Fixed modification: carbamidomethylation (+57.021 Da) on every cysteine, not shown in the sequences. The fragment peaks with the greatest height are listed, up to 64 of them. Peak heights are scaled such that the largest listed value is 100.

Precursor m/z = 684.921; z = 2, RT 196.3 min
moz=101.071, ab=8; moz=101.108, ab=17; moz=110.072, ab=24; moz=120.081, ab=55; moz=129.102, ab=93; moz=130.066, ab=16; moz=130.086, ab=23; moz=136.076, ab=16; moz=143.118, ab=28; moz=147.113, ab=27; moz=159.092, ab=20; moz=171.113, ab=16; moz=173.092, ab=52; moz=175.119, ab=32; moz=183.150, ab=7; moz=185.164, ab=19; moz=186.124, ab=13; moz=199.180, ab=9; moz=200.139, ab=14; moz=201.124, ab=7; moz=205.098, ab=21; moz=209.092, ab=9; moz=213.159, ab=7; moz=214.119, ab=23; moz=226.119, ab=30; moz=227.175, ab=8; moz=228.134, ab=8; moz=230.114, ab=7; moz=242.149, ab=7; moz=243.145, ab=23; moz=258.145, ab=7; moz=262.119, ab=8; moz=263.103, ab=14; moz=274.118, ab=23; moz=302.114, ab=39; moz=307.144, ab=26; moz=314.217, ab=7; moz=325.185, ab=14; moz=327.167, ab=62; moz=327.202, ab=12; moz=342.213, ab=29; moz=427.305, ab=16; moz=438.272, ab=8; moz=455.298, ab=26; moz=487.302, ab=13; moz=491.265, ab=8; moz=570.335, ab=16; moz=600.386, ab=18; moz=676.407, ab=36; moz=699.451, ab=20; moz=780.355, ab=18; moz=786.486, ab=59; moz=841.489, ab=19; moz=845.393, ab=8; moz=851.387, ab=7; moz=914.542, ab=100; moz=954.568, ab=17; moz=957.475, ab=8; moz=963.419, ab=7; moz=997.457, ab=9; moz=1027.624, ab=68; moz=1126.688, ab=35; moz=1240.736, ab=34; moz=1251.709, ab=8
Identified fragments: {"101.071": "imm. Q", "101.108": "a1", "175.119": "y1", "226.119": "b2-NH3", "243.145": "b2", "314.217": "a3", "325.185": "b3-NH3", "327.202": "int(NVI)", "342.213": "b3", "427.305": "a4", "438.272": "b4-NH3", "455.298": "b4", "487.302": "y4", "600.386": "y5", "676.407": "precursor-NH3++", "699.451": "y6", "786.486": "y7", "914.542": "y8", "1027.624": "y9", "1126.688": "y10", "1240.736": "y11"}
Rank 1: KNVIQSVLQAIR (firm, 99%)
Theoretical neutral mass: 1367.8249 Da
Source protein: Cytoplasmic FMR1-interacting protein 1 (CYFIP1, Q7L576)
Location: 504-515
Protein's organism: Homo sapiens

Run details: This one is from Homo sapiens. Sample conditions: material: peripheral blood mononuclear cell nuclear extract; treatment: none (nuclear proteome); extract: nuclear extract, FASP digest; method: label-free, SAX fractionation; fraction: SAX pH 5. Enzymatic digestion was performed using trypsin. Peptides were fragmented with HCD.